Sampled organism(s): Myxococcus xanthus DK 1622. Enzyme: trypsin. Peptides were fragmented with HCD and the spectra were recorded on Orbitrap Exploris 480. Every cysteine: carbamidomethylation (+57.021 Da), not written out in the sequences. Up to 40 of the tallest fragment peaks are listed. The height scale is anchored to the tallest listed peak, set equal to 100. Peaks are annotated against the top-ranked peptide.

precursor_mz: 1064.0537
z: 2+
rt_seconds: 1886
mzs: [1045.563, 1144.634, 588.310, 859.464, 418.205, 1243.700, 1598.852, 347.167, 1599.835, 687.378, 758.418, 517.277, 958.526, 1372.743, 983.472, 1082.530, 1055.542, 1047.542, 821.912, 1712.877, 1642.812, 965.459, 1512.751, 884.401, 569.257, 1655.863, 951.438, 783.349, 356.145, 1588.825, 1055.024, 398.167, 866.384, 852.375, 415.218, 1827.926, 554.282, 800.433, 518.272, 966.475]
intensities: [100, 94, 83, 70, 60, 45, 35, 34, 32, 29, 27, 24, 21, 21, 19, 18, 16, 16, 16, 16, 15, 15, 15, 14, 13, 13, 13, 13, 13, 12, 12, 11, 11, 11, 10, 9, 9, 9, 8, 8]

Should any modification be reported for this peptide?
Yes, this peptide has deamidation on N20.

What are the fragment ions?
347.17 y_3 +N[+0.9840]GR | 418.21 y_4 +A | 517.28 y_5 +V | 588.31 y_6 +A | 687.38 y_7 +V | 758.42 y_8 +A | 859.46 y_9 +T | 958.53 y_10 +V | 1045.56 y_11 +S | 1144.63 y_12 +V | 1243.70 y_13 +V | 1372.74 y_14 +E | 1598.85 y_16 +PE | 1655.86 y_17 +G | 1712.88 y_18 +G | 1827.93 y_19 +D | 415.22 b_4 | 884.40 b_9 | 983.47 b_10 +V | 1082.53 b_11 +V | 866.38 b_9-H2O | 965.46 b_10-H2O | 1055.54 precursor-NH3++ | 356.15 int(PEE) | 554.28 int(PEEVV)

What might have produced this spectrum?
#1 LSVDGGPEEVVSVTAVAVAN[+0.9840]GR | 95%

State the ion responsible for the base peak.
m/z 1045.563 corresponds to y_11, i.e. the last 11 residues (SVTAVAVANGR), charge 1+.